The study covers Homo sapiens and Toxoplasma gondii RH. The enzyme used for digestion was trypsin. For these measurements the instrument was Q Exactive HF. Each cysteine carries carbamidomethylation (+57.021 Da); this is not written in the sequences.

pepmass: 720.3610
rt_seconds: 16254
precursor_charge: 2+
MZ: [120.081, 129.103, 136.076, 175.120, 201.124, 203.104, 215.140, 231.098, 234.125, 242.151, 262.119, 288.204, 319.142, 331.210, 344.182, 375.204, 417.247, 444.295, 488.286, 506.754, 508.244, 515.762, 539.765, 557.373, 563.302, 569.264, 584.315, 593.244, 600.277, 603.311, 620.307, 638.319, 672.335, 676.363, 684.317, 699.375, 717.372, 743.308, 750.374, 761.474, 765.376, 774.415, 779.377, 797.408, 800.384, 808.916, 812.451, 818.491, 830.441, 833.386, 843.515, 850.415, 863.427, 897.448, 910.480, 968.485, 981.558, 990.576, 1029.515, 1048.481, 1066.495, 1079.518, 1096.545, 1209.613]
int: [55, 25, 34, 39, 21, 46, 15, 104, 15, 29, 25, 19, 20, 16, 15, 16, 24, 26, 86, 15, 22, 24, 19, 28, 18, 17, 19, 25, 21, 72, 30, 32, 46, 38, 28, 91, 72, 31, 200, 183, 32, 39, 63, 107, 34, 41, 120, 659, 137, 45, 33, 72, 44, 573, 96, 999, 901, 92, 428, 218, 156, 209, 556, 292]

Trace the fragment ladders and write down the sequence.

From precursor m/z 720.3610 and charge 2+, the neutral mass comes to 1438.707 Da.

With water plus a proton (19.018) as the starting point, the y ladder from the C-terminus reads:
y1 175.120: +156.102 = R
y3 417.247: +242.127 = a gap that could be E + L/I, or K + N
y4 488.286: +71.039 = A
y5 603.311: +115.025 = D
y6 750.374: +147.063 = F
y7 897.448: +147.074 = F
y8 968.485: +71.037 = A
y9 1096.545: +128.060 = Q
Step from the last y ion to MH+: 343.17 = a gap, not read here

b series (read from the N-terminus; start 1.007, a proton):
b2 231.098: +230.091 = a gap that could be E + T, or M + V
b3 344.182: +113.084 = L/I

That gives (230.091 Da)LQAFFDA(242.127 Da)R; these steps do not settle the rest. Any L could be I.

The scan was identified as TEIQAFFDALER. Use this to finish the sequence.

230.091 Da is TE, whose residues add up to 230.090.
242.127 Da is LE, whose residues add up to 242.127.
The peptide's calculated mass is 1438.709 Da.

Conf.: firm, 99%
What each peak is:
mz,ion
175.12,y1
417.25,y3
488.29,y4
603.31,y5
750.37,y6
897.45,y7
968.49,y8
1096.55,y9
231.10,b2
344.18,b3
1079.52,y9-NH3
539.77,y9-H2O^2
672.34,b6-H2O
203.10,a2
242.15,internal IQ
120.08,F immonium